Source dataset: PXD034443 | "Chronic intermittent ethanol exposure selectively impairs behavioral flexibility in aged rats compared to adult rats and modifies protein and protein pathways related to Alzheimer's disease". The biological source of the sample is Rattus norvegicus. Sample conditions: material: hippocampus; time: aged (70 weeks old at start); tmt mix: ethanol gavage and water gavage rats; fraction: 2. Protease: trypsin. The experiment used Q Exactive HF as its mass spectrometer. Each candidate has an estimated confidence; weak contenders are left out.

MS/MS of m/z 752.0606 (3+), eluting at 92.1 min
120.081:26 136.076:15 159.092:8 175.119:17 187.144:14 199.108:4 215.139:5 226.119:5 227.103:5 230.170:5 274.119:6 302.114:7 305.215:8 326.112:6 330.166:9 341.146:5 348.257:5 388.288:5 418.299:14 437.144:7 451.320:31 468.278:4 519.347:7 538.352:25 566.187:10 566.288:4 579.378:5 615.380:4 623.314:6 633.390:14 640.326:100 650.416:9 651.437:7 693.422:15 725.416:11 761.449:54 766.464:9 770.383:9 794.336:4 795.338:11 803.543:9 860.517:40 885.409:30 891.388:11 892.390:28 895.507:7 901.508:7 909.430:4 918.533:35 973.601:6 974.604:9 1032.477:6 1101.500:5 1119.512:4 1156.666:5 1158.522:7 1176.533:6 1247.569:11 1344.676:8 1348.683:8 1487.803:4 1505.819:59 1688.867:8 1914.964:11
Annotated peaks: 175.119 [y1 +R], 326.112 [y2 +C[Trioxidation]], 794.336 [y6], 891.388 [y7 +P], 418.299 [b1 +[TMTpro]-I], 519.347 [b2 +T], 633.390 [b3 +N], 761.449 [b4 +Q], 860.517 [b5 +V], 973.601 [b6 +I], 437.144 [y3-18], 566.187 [y4-18], 615.380 [b3-18], 136.076 [immonium Y], 305.215 [tag ion]
Best hit: [TMTpro]-ITNQVIYLNPPIEEC[Trioxidation]R
Reliability: 90%
Theoretical neutral mass: 2253.1636 Da | Explained intensity: 26% | Backbone bonds with an ion: 10 of 15 | Stretches of unproven order: Y7-N9, P11-E14